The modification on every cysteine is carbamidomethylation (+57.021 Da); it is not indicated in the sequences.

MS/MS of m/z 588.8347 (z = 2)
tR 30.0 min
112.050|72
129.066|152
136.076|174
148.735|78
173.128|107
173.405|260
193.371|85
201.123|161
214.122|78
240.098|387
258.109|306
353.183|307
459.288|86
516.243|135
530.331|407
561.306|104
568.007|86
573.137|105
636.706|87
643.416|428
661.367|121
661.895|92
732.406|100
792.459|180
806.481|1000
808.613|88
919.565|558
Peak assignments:
- 530.33: y5
- 643.42: y6 +I
- 806.48: y7 +Y
- 919.57: y8 +I
- 258.11: b2 +EQ
- 240.10: b2-H2O
- 353.18: b3-H2O
- 516.24: b4-H2O
- 136.08: Imm-Y
Leading candidate: EQIYIANVVK (99%)
Mods: none
Calculated monoisotopic mass: 1175.6550 Da
Share of listed intensity explained: 64%
Backbone bonds with an ion: 4 of 9
Source protein: Type-4 uracil-DNA glycosylase (FEAC_04930, A0A0D8FX12)
Position in protein: 77-86
Species: Ferrimicrobium acidiphilum

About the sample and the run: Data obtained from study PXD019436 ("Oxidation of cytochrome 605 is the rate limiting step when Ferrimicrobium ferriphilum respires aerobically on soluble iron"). Organism: Ferrimicrobium acidiphilum DSM 19497. Sample conditions: strain: DSM 19497; material: cells. Proteolysis was carried out with trypsin. MS2 spectra: HCD, acquired on Orbitrap Fusion.